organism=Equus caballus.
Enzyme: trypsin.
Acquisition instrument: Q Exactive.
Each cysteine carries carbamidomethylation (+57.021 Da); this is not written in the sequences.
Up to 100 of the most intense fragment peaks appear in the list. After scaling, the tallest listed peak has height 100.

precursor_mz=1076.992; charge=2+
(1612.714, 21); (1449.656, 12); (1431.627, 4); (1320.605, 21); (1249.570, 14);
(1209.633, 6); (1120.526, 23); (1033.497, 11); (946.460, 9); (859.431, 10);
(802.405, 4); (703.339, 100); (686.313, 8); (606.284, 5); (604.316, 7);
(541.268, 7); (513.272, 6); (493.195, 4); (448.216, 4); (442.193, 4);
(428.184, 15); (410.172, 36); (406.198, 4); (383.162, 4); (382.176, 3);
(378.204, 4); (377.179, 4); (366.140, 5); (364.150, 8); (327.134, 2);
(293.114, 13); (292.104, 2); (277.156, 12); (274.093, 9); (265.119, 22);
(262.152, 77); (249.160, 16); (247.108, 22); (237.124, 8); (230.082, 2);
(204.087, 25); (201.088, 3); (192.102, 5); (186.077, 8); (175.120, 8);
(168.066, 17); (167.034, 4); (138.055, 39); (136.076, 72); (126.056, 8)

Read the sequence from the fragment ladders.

The precursor appears at m/z 1076.992 with charge 2+; its neutral mass is 2151.969 Da.

y ions, from the C-terminus, starting at water plus a proton (19.018):
y1 175.120: +156.102 = R
y2 262.152: +87.032 = S
y3 377.179: +115.027 = D
y4 448.216: +71.037 = A
y6 606.284: +158.068 = a mass that would fit A + S, or G + T
y7 703.339: +97.055 = P
y8 802.405: +99.066 = V
y9 859.431: +57.026 = G
y10 946.460: +87.029 = S
y11 1033.497: +87.037 = S
y12 1120.526: +87.029 = S
y13 1249.570: +129.044 = E
y14 1320.605: +71.035 = A
y15 1449.656: +129.051 = E
y16 1612.714: +163.058 = Y
The last y ion falls 540.26 short of MH+, which corresponds to a stretch that the mass alone does not identify

In the b series, reading runs from the N-terminus and begins at a proton (1.007):
b2 265.119: +264.112 = a mass that would fit T + Y
b3 428.184: +163.065 = Y
b4 541.268: +113.084 = L/I

Combined: [gap 264.112]YLYEAESSSGVP[gap 158.068]ADSR. These steps give only the mass of each gap. Read L as L or I.

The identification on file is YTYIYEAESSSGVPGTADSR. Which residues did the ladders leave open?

YT weighs 264.111, for the gap of 264.112.
GT weighs 158.069, for the gap of 158.068.
The peptide's calculated mass is 2151.960 Da.

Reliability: confident, 99%
Annotated peaks: 136.076: immonium Y | 175.120: y1 | 201.088: internal EA | 237.124: a2 | 247.108: b2-H2O | 249.160: internal YI-CO | 262.152: y2 | 265.119: b2 | 277.156: internal YI | 293.114: internal YE | 364.150: internal YEA | 377.179: y3 | 378.204: internal TYI | 406.198: internal IYE | 410.172: b3-H2O | 428.184: b3 | 442.193: internal PGTAD | 448.216: y4 | 493.195: internal YEAE | 513.272: a4 | 541.268: b4 | 606.284: y6 | 703.339: y7 | 802.405: y8 | 859.431: y9 | 946.460: y10 | 1033.497: y11 | 1120.526: y12 | 1249.570: y13 | 1320.605: y14 | 1431.627: y15-H2O | 1449.656: y15 | 1612.714: y16